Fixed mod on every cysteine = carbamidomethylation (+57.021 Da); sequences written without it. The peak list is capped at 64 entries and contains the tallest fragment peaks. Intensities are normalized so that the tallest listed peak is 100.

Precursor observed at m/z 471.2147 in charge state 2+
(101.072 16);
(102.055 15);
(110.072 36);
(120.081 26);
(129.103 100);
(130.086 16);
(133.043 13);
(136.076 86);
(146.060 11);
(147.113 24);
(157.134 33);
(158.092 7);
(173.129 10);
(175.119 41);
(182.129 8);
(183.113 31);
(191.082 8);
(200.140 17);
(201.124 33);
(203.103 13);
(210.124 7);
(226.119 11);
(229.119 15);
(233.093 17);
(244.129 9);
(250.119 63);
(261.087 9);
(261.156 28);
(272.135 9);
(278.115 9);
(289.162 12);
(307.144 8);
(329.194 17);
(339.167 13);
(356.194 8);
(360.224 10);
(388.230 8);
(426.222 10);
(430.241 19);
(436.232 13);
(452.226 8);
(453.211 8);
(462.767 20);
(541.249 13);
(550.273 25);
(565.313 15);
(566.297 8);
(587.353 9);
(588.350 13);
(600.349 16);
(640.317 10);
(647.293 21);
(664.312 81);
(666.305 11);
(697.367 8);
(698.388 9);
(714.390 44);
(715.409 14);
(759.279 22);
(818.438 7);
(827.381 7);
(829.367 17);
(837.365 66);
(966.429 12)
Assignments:
120.081: F immonium
136.076: Y immonium
158.092: y1-NH3
175.119: y1
250.119: a2
261.087: b2-NH3
272.135: y2-NH3
278.115: b2
289.162: y2
436.232: y3
550.273: y4
647.293: y5-NH3
664.312: y5
827.381: y6
Peptide candidates:
- NYNNFNR | 99%
Theoretical neutral mass: 940.4151 Da | Matched intensity: 31% | Bonds covered: 6 of 6 | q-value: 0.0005 | Protein: Small ribosomal subunit protein uS4 (P17959) | Organism: Trypanosoma brucei | Neutral mass: 940.415 Da

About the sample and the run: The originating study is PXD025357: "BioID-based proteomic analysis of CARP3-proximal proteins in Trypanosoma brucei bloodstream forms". Sample source (organism): Trypanosoma brucei. Sample details: material: cells; time: bloodstream form. Digestion enzyme: trypsin. Measured on Q Exactive. Charge deconvolution was applied to those fragments whose charge was readable.